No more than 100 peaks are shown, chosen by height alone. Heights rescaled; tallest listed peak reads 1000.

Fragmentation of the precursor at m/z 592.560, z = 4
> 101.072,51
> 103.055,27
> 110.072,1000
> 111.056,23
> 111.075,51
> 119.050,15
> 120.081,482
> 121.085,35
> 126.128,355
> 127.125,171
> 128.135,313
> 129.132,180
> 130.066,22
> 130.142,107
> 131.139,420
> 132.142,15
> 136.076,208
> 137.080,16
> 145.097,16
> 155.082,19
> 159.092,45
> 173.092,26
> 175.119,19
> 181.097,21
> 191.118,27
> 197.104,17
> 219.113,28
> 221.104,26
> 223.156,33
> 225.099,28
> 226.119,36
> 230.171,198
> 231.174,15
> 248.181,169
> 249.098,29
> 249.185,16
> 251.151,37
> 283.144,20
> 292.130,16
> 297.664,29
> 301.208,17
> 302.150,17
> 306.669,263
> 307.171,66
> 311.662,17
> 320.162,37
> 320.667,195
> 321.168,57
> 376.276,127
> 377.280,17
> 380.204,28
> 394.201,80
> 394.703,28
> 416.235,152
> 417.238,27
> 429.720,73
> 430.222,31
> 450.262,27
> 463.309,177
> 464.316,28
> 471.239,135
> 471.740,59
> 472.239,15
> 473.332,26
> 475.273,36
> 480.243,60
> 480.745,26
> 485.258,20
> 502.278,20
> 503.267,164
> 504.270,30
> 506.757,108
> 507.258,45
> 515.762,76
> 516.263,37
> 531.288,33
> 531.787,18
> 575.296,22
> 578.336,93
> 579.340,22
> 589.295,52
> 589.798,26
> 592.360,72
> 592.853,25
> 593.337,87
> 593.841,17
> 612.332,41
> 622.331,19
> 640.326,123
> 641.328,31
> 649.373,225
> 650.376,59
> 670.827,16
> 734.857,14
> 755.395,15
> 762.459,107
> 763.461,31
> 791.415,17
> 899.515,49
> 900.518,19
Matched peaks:
mz,ion
101.072,imm(Q)
110.072,imm(H)
111.075,imm(H) 13C
120.081,imm(F)
121.085,imm(F) 13C
126.128,reporter ion
127.125,reporter ion
128.135,reporter ion
129.132,reporter ion
130.142,reporter ion
131.139,reporter ion
132.142,reporter ion 13C
136.076,imm(Y)
137.080,imm(Y) 13C
145.097,int. AT-CO
155.082,int. AT-H2O
173.092,int. AT
191.118,int. FA-CO
197.104,int. SH-CO
219.113,int. FA
223.156,int. HL-CO
225.099,int. SH
230.171,cleaved tag
231.174,cleaved tag 13C
251.151,int. HL
292.130,int. YQ
301.208,b(1)
302.150,int. FAT-H2O
311.662,b(4)-H2O++
320.162,int. FAT
320.667,b(4)++
321.168,b(4)++ 13C
376.276,y(1)
377.280,y(1) 13C
394.201,b(5)++
394.703,b(5)++ 13C
416.235,b(2)
417.238,b(2) 13C
429.720,b(6)++
430.222,b(6)++ 13C
450.262,y(6)++
463.309,y(2)
464.316,y(2) 13C
471.239,b(7)-H2O++
471.740,b(7)-H2O++ 13C
472.239,b(7)-H2O++ 13C2
475.273,a(3)
480.243,b(7)++
480.745,b(7)++ 13C
485.258,b(3)-H2O
503.267,b(3)
504.270,b(3) 13C
506.757,b(8)-H2O++
507.258,b(8)-H2O++ 13C
515.762,b(8)++
516.263,b(8)++ 13C
578.336,y(3)
579.340,y(3) 13C
589.295,b(9)++
589.798,b(9)++ 13C
612.332,a(4)
640.326,b(4)
641.328,b(4) 13C
649.373,y(4)
650.376,y(4) 13C
670.827,b(10)++
734.857,b(11)++
755.395,y(11)++
762.459,y(5)
763.461,y(5) 13C
899.515,y(6)
900.518,y(6) 13C
Suggested sequence: (tmt)-AN(deam)SHFATAFYQHLADSK(tmt)
Posterior probability: 99%
Modified residues: a TMT 6/10/11-plex tag on the N-terminus, deamidation on N2 and a TMT 6/10/11-plex tag on K17; Calculated monoisotopic mass: 2366.2061 Da; Matched intensity: 85%; Precursor neutral mass: 2366.211 Da; Residues whose order the peaks leave open: none

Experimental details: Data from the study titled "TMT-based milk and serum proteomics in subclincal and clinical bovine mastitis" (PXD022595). Organism: Bos taurus. Sample details: material: serum. The digest was prepared with trypsin. Instrument = Q Exactive.